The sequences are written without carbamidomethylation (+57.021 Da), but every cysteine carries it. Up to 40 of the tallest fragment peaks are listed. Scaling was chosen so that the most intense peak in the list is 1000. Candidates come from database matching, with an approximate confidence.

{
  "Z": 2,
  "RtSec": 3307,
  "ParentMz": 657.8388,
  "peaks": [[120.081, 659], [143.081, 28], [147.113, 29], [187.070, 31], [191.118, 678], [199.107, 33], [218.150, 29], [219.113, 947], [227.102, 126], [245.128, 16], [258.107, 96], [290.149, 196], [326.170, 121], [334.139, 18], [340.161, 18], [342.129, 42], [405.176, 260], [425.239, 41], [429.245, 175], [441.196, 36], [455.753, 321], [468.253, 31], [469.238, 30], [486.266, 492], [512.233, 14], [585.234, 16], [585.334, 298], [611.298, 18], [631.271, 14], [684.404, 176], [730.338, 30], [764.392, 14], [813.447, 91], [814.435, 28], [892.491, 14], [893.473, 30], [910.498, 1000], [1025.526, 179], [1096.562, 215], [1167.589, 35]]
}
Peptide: FAADPEVVGPNAK, probability 99%
Mods: none
Formula: C59H91N15O19
Calculated monoisotopic mass: 1313.6616 Da
Precursor error: +1.1 ppm
Intensity explained: 98%
Cleavages seen: 11 of 12
Peak labels:
147.11,y1
218.15,y2
429.25,y4
486.27,y5
585.33,y6
684.40,y7
813.45,y8
910.50,y9
455.75,y9²⁺
1025.53,y10
1096.56,y11
1167.59,y12
219.11,b2
290.15,b3
405.18,b4
631.27,b6
730.34,b7
469.24,y5-NH3
892.49,y9-H2O
893.47,y9-NH3
191.12,a2
143.08,internal AA
187.07,internal AD
199.11,internal PE-CO
227.10,internal PE
258.11,internal AAD
326.17,internal PEV
340.16,internal GPNA
342.13,internal DPE
425.24,internal PEVV
441.20,internal DPEV
120.08,immonium F

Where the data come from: Protease for the digest: trypsin.